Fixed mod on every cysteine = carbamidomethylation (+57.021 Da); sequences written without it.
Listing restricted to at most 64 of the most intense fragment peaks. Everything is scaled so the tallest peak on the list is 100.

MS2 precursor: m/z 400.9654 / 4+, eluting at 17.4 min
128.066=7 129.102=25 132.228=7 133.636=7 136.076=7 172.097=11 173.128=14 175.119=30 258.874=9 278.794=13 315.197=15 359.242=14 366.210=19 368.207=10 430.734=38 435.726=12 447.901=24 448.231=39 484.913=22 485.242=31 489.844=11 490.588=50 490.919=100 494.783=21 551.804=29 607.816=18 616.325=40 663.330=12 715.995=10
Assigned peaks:
  175.119 y_1
  359.242 y_3
  366.210 y_6(2+)
  368.207 y_9(3+)
  430.734 y_7(2+)
  435.726 b_7(2+)
  494.783 y_8(2+)
  551.804 y_9(2+)
  607.816 y_10-17(2+)
  616.325 y_10(2+)
Top candidate: LQQENKERSEALR
Reliability: 99%
Not ruled out: none close
Chemical formula: C65H113N23O24
Theoretical neutral mass: 1599.8329 Da
Explained intensity: 36%
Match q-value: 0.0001
Measured neutral mass: 1599.832 Da

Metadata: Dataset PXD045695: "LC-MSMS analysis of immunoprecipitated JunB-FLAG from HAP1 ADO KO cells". The specimen is from Homo sapiens. Conditions of this sample: strain: HAP1; material: cells; genotype: ADO knockout, transfected with JUNB-FLAG plasmid; health: chronic myelogenous leukemia derived cell line; treatment: non-targeting control siRNA; dose: 25 nM siRNA; medium: IMDM; extract: JUNB-FLAG immunoprecipitation (Flag-Trap), Arg-C digest. Measured on Orbitrap Eclipse (HCD).